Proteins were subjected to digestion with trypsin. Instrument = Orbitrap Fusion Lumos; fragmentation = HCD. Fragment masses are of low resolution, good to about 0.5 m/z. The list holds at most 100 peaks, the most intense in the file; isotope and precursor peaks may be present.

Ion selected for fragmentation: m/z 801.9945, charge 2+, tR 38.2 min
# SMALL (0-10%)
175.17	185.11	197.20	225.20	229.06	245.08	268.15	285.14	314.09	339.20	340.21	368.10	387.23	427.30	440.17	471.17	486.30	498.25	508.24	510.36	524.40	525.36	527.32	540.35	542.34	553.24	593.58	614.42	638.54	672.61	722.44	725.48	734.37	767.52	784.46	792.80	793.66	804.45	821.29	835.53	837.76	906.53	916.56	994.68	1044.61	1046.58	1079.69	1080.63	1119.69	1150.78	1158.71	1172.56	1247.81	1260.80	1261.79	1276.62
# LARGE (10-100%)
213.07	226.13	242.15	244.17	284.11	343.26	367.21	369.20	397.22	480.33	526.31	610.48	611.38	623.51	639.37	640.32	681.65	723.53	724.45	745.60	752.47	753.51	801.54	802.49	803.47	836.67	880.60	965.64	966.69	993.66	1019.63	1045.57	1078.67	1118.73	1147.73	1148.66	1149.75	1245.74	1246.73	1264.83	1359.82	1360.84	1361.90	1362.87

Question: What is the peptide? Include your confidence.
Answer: IKPDAIEILPGLVPK
Assignment confidence: 0.99
Not ruled out: none

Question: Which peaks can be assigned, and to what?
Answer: 225.20 is b2-NH3+, 242.15 is b2+, 244.17 is y2+, 339.20 is b3+, 343.26 is y3+, 508.24 is b5-NH3+, 525.36 is b5+, 610.48 is y6+, 611.38 is y6+ isotope, 638.54 is b6+, 681.65 is y13++, 723.53 is y7+, 724.45 is y7+ isotope, 745.60 is y14++, 767.52 is b7+, 836.67 is y8+, 837.76 is y8+ isotope, 880.60 is b8+, 965.64 is y9+, 966.69 is y9+ isotope, 993.66 is b9+, 994.68 is b9+ isotope, 1078.67 is y10+, 1079.69 is y10+ isotope, 1147.73 is b11+, 1149.75 is y11+, 1150.78 is y11+ isotope, 1260.80 is b12+, 1261.79 is b12+ isotope, 1264.83 is y12+, 1359.82 is b13+, 1360.84 is b13+ isotope, 1361.90 is y13+, 1362.87 is y13+ isotope

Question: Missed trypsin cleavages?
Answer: No.

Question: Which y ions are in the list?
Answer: y2, y3, y6, y7, y8, y9, y10, y11, y12, y13 and y14.

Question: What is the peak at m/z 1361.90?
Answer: You are looking at y13+ at m/z 1361.90, which corresponds to the last 13 residues (PDAIEILPGLVPK), charge 1+.

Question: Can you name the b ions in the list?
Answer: b2, b3, b5, b6, b7, b8, b9, b11, b12 and b13.